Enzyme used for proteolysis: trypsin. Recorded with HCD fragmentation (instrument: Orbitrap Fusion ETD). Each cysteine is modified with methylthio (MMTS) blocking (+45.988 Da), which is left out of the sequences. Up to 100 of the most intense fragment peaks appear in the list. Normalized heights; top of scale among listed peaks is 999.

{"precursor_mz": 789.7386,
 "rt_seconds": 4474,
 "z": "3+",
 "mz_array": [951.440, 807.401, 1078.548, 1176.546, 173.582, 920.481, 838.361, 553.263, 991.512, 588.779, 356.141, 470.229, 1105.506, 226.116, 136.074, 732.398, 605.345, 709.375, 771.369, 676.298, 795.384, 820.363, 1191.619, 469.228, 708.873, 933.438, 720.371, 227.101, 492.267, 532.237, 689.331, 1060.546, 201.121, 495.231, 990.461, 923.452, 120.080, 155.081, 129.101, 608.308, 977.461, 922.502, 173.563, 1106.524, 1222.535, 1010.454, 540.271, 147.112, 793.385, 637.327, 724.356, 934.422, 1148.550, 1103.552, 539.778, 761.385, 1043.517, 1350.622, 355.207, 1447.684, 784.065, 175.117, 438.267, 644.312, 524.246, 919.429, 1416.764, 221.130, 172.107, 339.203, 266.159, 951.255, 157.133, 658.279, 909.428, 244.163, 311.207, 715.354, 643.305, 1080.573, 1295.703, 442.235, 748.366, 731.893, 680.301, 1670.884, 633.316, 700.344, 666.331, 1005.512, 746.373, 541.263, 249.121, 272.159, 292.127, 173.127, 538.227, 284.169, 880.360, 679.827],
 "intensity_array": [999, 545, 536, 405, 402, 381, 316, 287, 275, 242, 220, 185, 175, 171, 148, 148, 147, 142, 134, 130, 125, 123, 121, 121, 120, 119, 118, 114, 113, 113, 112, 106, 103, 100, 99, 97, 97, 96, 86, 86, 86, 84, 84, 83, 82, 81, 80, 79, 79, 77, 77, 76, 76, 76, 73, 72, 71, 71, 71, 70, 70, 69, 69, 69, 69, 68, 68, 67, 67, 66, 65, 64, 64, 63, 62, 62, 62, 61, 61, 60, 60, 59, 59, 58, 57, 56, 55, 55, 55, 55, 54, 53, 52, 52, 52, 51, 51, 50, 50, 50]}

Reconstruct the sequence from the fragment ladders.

The precursor sits at m/z 789.7386 with charge 3+, so the neutral mass is 2366.194 Da.

From a start of water plus a proton (19.018), the y ions read from the C-terminal end:
y1 147.112: +128.094 = K
y2 284.169: +137.057 = H
y3 355.207: +71.038 = A
y4 492.267: +137.060 = H
y5 605.345: +113.078 = L/I
y6 720.371: +115.026 = D
y7 807.401: +87.030 = S
y8 920.481: +113.080 = L/I
y9 991.512: +71.031 = A
y10 1078.548: +87.036 = S
y11 1191.619: +113.071 = L/I
Subtracting the last y ion from MH+: 1175.58 = an open gap

Here is the b series, read from the N-terminus and starting from a proton (1.007):
b 495.231: +494.224 = an open gap
b 608.308: +113.077 = L/I
b 838.361: +230.053 = a gap consistent with D + D
b 951.440: +113.079 = L/I
b 1105.506: +154.066 = a gap that may be G + P (this step gives no order)
b 1176.546: +71.040 = A
b 1447.684: +271.138 = a gap that may be D + R (this step gives no order)

The steps fix <gap 494.224>L<gap 230.053>L<gap 154.066>ALSALSDLHAHK, where a mass stands for residues that they leave open. Mass does not tell L from I, so L stands for either.

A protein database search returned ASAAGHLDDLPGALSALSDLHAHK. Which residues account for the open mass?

494.224: ASAAGH, 494.224 by calculation
230.053: DD, 230.054 by calculation
154.066: PG, 154.074 by calculation
Calculated mass 2366.198 Da; observed 2366.194 Da.

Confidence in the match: 99%
Peaks accounted for: {"y1-H2O": 129.101, "y1": 147.112, "int PG": 155.081, "int LS-CO": 173.127, "int LS": 201.121, "int PGA": 226.116, "y2-H2O": 266.159, "int ALS": 272.159, "y2": 284.169, "y3": 355.207, "y4": 492.267, "b6": 495.231, "y10^2+": 539.778, "b12^2+": 553.263, "b13^2+": 588.779, "y5": 605.345, "b7": 608.308, "b15-H2O^2+": 679.827, "y14^2+": 708.873, "y14^2+ 13C": 709.375, "b16-H2O^2+": 715.354, "y6": 720.371, "b16^2+": 724.356, "p-NH3^3+": 784.065, "y7": 807.401, "b9-H2O": 820.363, "b9": 838.361, "y8": 920.481, "a10": 923.452, "b10-H2O": 933.438, "b10": 951.440, "y9": 991.512, "y19^2+": 1005.512, "y10-H2O": 1060.546, "y10": 1078.548, "b12": 1105.506, "a13": 1148.550, "b13": 1176.546, "y11": 1191.619, "y14": 1416.764, "b16": 1447.684}